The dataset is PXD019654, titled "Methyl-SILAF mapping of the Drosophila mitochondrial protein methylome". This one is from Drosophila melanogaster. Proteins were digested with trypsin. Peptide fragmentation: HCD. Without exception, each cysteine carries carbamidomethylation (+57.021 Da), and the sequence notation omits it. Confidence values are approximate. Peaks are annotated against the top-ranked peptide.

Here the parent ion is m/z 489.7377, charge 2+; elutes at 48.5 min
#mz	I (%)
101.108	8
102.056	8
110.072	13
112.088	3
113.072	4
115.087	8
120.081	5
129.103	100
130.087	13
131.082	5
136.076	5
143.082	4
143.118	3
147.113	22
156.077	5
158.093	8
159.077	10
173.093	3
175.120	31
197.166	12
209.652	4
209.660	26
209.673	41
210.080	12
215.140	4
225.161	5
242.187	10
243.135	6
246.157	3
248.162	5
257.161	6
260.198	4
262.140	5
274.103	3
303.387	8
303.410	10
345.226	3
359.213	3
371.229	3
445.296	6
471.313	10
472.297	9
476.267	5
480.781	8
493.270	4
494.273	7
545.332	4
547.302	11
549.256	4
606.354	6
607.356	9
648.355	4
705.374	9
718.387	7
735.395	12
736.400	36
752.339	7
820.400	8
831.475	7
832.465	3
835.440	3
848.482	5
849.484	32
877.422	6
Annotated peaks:
  175.120 y1 +R
  246.157 y2 +A
  345.226 y3 +V
  476.267 y4 +M
  547.302 y5 +A
  648.355 y6 +T
  705.374 y7 +G
  820.400 y8 +D
  877.422 y9 +G
  159.077 b2 +TG
  274.103 b3 +D
  158.093 y1-17
  131.082 a2
  112.088 immonium R-17
ID: TGDGTAMVAR (confident, 99%)
Elemental formula: C38H67N13O15S; Calculated monoisotopic mass: 977.4600 Da; Precursor error: +0.8 ppm; Bonds covered: 9 of 9; From protein: Succinate dehydrogenase [ubiquinone] flavoprotein subunit, mitochondrial (SdhA, Q94523); Protein's organism: Drosophila melanogaster; Precursor neutral mass: 977.461 Da